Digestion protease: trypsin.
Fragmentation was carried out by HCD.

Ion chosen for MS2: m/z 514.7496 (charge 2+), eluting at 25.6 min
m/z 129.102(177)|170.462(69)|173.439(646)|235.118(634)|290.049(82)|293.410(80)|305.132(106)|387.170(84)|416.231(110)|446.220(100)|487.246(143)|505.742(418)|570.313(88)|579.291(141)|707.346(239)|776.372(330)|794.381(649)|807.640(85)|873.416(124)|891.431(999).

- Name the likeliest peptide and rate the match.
  HPSQYSGPR
Confidence in the match: 0.99
Next best: none close

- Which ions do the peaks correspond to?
  y8 (891.431) | y7 (794.381) | b2 (235.118) | prec-H2O++ (505.742) | y7-H2O (776.372) | y6 (707.346) | y5 (579.291) | y8-H2O (873.416) | y4 (416.231) | y8++ (446.220)

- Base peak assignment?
  The peak at m/z 891.431 comes from y8, that is, the last 8 residues (PSQYSGPR), charge 1+.

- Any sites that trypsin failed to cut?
  Missed sites: 0.

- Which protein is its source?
  Acrosin (Acr, P23578), residues 405 to 413.